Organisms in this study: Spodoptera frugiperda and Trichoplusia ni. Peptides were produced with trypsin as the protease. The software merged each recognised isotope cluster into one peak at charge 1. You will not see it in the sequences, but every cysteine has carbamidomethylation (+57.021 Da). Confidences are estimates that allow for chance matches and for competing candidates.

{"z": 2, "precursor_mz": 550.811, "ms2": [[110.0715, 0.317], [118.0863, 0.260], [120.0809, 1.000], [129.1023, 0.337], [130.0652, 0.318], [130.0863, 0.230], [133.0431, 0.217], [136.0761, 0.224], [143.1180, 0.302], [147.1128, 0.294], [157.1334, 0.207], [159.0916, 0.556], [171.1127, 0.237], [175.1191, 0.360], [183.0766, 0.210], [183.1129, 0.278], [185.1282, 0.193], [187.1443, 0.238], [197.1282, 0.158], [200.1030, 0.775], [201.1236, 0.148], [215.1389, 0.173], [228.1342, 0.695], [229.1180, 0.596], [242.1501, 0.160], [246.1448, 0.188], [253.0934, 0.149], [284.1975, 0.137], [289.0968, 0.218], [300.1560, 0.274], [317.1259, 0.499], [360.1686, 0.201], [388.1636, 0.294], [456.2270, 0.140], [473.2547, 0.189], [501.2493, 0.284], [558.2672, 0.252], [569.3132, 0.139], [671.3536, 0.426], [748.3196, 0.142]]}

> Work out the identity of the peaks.
y1 at 118.0863, y2 at 246.1448, b2 at 185.1282, b5 at 501.2493, b7 at 671.3536, y2-H2O at 228.1342, y2-NH3 at 229.1180, y3-NH3 at 300.1560, a2 at 157.1334, a5 at 473.2547, int(GIA) at 242.1501, int(IGI) at 284.1975, int(ACG) at 289.0968, int(CGV) at 317.1259, int(ACGV) at 388.1636, Imm-C(cam) at 133.0431

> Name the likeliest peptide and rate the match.
IACGVIGIAQV
Conf.: 99%

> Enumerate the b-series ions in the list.
b2, b5 and b7.